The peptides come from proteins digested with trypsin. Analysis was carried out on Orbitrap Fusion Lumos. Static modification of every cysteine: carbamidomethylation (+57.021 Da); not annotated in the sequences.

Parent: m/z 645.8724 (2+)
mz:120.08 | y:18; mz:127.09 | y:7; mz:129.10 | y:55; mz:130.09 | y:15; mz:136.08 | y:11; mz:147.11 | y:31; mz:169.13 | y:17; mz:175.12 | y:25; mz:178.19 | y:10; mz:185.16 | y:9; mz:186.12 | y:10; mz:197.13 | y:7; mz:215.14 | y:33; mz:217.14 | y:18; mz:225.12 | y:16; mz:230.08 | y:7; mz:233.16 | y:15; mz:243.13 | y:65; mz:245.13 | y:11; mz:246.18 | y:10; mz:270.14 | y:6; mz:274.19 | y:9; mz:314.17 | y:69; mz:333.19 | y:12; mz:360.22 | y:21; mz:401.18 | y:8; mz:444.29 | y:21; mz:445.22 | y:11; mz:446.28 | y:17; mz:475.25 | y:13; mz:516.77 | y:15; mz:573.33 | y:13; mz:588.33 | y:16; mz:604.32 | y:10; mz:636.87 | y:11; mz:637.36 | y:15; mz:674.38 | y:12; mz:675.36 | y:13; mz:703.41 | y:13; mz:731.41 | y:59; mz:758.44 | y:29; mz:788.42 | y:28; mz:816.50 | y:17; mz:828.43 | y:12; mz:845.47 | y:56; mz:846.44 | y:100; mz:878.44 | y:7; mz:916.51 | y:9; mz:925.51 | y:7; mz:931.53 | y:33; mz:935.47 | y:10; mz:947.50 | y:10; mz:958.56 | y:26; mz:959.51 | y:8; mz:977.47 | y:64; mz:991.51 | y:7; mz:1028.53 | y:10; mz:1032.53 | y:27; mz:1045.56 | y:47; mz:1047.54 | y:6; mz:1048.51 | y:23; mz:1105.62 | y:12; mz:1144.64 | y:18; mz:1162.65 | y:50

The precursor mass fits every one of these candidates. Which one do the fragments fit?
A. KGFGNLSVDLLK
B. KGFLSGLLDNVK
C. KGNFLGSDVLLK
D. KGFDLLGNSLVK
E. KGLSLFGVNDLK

KGFLSGLLDNVK (B). In terms of matched b and y ions, the counts are 7 for A, 18 for B, 5 for C, 11 for D and 8 for E.

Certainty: 99%
Assigned peaks: 120.08 (imm F); 129.10 (y1-18); 130.09 (y1-17); 147.11 (y1); 186.12 (b2); 246.18 (y2); 333.19 (b3); 360.22 (y3); 446.28 (b4); 475.25 (y4); 588.33 (y5); 636.87 (parent-18^2); 637.36 (parent-17^2); 703.41 (b7); 758.44 (y7); 816.50 (b8); 845.47 (y8); 931.53 (b9); 958.56 (y9); 1028.53 (b10-17); 1045.56 (b10); 1105.62 (y10); 1144.64 (b11); 1162.65 (y11)